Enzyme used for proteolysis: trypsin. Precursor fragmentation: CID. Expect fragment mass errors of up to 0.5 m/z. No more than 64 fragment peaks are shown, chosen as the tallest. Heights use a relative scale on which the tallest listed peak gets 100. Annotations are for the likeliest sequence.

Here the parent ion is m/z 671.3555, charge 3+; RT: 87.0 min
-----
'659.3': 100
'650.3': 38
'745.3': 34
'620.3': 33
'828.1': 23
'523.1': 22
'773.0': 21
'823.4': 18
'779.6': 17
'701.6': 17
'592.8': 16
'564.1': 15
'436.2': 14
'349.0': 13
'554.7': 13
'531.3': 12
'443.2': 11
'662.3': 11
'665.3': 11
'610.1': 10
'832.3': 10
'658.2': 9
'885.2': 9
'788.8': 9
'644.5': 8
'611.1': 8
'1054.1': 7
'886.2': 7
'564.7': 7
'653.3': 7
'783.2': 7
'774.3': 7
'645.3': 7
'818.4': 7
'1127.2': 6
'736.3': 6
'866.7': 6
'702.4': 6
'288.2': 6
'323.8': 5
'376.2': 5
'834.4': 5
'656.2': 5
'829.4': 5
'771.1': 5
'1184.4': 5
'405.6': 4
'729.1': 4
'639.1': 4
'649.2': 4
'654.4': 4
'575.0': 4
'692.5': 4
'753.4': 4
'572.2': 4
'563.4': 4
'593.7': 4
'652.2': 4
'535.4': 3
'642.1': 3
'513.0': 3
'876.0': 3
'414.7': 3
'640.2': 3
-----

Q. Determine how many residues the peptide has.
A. It has 18 residues.

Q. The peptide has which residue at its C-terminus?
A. R (arginine).

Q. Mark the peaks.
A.
ion	m/z
y3 +SSR	349.0
y4 +S	436.2
y5 +S	523.1
y6 +S	610.1
y7 +Y	773.0
y12	1184.4
y12(2+)	592.8
b3 +[TMT6plex]-TSL	531.3
b6 +PTV	828.1
b7 +G	885.2
b11(2+)	620.3
b12(2+) +Y	701.6
b13(2+) +S	745.3
b16(2+) +SSS	876.0
b10-H2O(2+)	554.7
b15-H2O(2+)	823.4
y11(2+) or b10(2+)	564.1
b14(2+) or y16-H2O(2+)	788.8
b15(2+) or y17-H2O(2+)	832.3
precursor-H2O(3+)	665.3

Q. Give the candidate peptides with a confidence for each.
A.
* [TMT6plex]-TSLPTVGPSGLYSSSSSR, very strong